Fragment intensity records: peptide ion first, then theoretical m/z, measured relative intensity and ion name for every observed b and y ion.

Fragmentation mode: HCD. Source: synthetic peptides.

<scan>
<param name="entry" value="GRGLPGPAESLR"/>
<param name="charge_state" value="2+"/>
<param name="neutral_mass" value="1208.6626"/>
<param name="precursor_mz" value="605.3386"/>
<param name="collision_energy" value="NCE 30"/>
<Mz>175.119 214.130 375.235 384.235 413.725 470.267 538.310 672.367 706.399 729.389 826.442 835.442 922.474 996.547 1035.558</Mz>
<y>61 20 38 29 31 4 9 16 7 7 100 41 17 46 30</y>
<ion>"y1+" "b2+" "y3+" "b4+" "y8++" "y9++" "b6+" "y6+" "b8+" "y7+" "y8+" "b9+" "b10+" "y10+" "b11+"</ion>
</scan>

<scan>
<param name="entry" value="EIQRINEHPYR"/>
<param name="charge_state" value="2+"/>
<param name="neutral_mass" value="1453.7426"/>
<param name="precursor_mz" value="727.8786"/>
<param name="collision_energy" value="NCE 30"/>
<Mz>175.119 435.235 527.294 572.294 663.357 754.421 815.379 883.463 928.464 1020.522 1280.638</Mz>
<y>57 44 7 100 50 8 23 88 16 44 26</y>
<ion>"y1+" "y3+" "b4+" "y4+" "y10++" "b6+" "y6+" "b7+" "y7+" "b8+" "b10+"</ion>
</scan>

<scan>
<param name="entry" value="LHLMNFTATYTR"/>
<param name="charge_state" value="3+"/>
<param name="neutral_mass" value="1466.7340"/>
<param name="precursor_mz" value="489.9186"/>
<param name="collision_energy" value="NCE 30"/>
<Mz>175.119 220.119 251.150 270.642 276.167 305.163 306.161 356.685 364.234 378.697 429.221 439.230 495.275 540.278 609.318 611.315 712.362 756.386 857.434 859.431 928.471</Mz>
<y>13 1 38 3 13 2 1 7 26 2 3 33 10 70 39 100 25 24 1 2 1</y>
<ion>"y1+" "y3++" "b2+" "y4++" "y2+" "b5++" "y5++" "y6++" "b3+" "b6++" "b7++" "y3+" "b4+" "y4+" "b5+" "y5+" "y6+" "b6+" "b7+" "y7+" "b8+"</ion>
</scan>

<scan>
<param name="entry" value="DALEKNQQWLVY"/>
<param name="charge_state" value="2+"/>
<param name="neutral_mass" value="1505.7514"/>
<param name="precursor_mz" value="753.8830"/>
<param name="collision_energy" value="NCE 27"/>
<Mz>182.081 187.071 281.150 300.155 394.234 400.201 429.198 464.230 557.270 580.313 613.812 660.851 663.346 671.336 696.370 708.372 799.394 927.453 1078.568 1113.532 1207.611 1226.616 1325.685</Mz>
<y>17 10 49 14 4 1 11 27 100 3 40 1 8 3 1 1 7 46 3 23 2 18 1</y>
<ion>"y1+" "b2+" "y2+" "b3+" "y3+" "b7++" "b4+" "b8++" "b9++" "y4+" "b10++" "y10++" "b11++" "b6+" "y11++" "y5+" "b7+" "b8+" "y8+" "b9+" "y9+" "b10+" "b11+"</ion>
</scan>

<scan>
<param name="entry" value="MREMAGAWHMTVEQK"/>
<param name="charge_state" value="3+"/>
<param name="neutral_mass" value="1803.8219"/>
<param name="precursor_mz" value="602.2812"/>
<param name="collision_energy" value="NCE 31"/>
<Mz>147.113 275.171 436.718 535.737 601.257 604.330 629.306 651.781 701.315 735.371 747.328 765.836 829.865 872.429 933.407</Mz>
<y>60 33 45 85 45 35 8 84 36 72 68 100 12 27 99</y>
<ion>"y1+" "y2+" "y7++" "b9++" "b10++" "y5+" "y11++" "b11++" "b12++" "y6+" "b7+" "b13++" "b14++" "y7+" "b8+"</ion>
</scan>

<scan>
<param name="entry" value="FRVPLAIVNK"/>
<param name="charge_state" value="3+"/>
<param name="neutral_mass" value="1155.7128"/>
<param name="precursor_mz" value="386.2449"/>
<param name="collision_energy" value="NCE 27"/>
<Mz>147.113 202.126 237.158 250.653 261.156 304.177 307.195 329.218 342.713 360.224 377.745 403.245 473.308 500.298 544.345 613.382 657.429 684.419 797.503</Mz>
<y>11 4 16 19 43 11 2 2 5 56 2 100 37 3 62 50 8 45 2</y>
<ion>"y1+" "b3++" "y4++" "b4++" "y2+" "b2+" "b5++" "y6++" "b6++" "y3+" "y7++" "b3+" "y4+" "b4+" "y5+" "b5+" "y6+" "b6+" "b7+"</ion>
</scan>